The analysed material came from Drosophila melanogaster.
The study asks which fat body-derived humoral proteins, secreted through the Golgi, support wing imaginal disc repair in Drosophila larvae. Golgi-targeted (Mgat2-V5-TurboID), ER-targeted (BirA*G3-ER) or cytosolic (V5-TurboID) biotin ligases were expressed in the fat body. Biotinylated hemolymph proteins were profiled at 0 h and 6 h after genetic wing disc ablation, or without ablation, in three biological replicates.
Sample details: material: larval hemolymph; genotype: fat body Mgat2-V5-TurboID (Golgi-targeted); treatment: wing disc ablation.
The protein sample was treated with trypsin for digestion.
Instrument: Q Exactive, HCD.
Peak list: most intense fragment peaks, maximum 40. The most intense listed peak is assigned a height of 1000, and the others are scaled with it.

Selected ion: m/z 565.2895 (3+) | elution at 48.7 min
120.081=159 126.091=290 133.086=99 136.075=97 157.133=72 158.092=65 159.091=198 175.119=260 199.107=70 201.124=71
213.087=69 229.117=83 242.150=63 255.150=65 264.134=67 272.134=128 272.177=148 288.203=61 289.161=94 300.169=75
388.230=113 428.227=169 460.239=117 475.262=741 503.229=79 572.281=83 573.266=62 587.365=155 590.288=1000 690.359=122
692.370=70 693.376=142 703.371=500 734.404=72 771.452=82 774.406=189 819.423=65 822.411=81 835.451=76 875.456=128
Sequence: WLQYVETALDSVNR, confident, 99%
Modified residues: none
Calculated mass: 1692.8471 Da
Precursor error: -0.3 ppm
Intensity explained: 70%
Taxon: Drosophila melanogaster
Neutral mass: 1692.847 Da
Assigned peaks:
| m/z | ion |
|---|---|
| 590.288 | y5 |
| 475.262 | y4 |
| 703.371 | y6 |
| 175.119 | y1 |
| 159.091 | imm W |
| 774.406 | y7 |
| 428.227 | b3 |
| 272.177 | a2 |
| 272.134 | y2-NH3 |
| 875.456 | y8 |
| 690.359 | b5 |
| 388.230 | y3 |
| 136.075 | imm Y |
| 289.161 | y2 |
| 572.281 | y5-H2O |
| 229.117 | int. VE |
| 300.169 | b2 |
| 201.124 | int. VE-CO |
| 158.092 | y1-NH3 |
| 242.150 | int. LQ |
| 573.266 | y5-NH3 |